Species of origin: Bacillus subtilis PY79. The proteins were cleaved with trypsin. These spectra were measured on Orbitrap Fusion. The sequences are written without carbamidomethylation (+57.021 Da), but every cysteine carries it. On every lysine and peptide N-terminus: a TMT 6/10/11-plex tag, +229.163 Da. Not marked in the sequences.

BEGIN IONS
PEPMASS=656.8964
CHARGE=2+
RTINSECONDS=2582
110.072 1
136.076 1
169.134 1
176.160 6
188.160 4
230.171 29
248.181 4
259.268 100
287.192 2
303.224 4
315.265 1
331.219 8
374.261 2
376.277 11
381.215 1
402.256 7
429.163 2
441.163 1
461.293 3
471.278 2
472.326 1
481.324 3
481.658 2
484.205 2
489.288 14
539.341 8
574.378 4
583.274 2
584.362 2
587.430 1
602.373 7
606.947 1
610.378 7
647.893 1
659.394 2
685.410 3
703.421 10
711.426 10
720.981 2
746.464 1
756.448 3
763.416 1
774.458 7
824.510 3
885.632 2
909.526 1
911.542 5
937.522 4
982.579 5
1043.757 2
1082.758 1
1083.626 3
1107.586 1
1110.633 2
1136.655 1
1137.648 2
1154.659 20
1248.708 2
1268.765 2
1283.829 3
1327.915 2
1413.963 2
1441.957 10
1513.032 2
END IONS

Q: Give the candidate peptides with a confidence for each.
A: TASITAYK, very high

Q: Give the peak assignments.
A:
mz,ion
136.076,immonium Y
230.171,tag ion
303.224,a1
331.219,b1
374.261,a2
376.277,y1
402.256,b2
461.293,a3
471.278,b3-18
489.288,b3
539.341,y2
574.378,a4
584.362,b4-18
602.373,b4
610.378,y3
647.893,precursor-18^2
685.410,b5-18
703.421,b5
711.426,y4
746.464,a6
756.448,b6-18
774.458,b6
824.510,y5
909.526,a7
911.542,y6
937.522,b7
982.579,y7